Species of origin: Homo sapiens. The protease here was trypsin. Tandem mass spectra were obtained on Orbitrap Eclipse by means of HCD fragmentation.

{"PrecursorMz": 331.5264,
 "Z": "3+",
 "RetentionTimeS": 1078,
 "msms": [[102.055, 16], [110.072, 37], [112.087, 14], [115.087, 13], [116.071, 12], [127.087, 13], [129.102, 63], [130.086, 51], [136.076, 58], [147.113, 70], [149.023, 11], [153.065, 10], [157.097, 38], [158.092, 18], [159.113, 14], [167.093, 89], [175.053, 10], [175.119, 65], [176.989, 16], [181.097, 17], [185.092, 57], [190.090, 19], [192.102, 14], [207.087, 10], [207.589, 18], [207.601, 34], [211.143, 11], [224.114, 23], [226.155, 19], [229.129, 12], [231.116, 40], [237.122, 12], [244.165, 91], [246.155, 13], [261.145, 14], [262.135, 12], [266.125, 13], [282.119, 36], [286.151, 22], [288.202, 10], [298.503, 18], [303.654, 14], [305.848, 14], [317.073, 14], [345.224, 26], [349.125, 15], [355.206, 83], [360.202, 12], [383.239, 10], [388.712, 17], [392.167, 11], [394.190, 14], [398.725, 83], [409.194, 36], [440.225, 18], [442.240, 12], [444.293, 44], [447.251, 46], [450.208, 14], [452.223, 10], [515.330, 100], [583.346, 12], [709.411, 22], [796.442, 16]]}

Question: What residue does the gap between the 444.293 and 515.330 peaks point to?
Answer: Spacing 71.037 -> alanine (A), residue mass 71.037.

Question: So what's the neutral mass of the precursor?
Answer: With 1.00728 as the proton mass, (m/z − 1.00728) × 3 = 991.557 Da.

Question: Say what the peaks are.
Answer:
y1 +R	175.119
y2 +A	246.155
y3 +V	345.224
y4 +V	444.293
y5 +A	515.330
y6 +H[+57.0215]	709.411
y6++	355.206
y7 +S	796.442
y7++	398.725
y8++ +P	447.251
y8+++	298.503
y1-NH3	158.092
y2-NH3	229.129
internal PSH[+57.0215]A	450.208
internal SH[+57.0215]AV	452.223
imm. H	110.072
imm. R-NH3	112.087

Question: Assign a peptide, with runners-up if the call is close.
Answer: VPSH[+57.0215]AVVAR
Probability correct: 0.90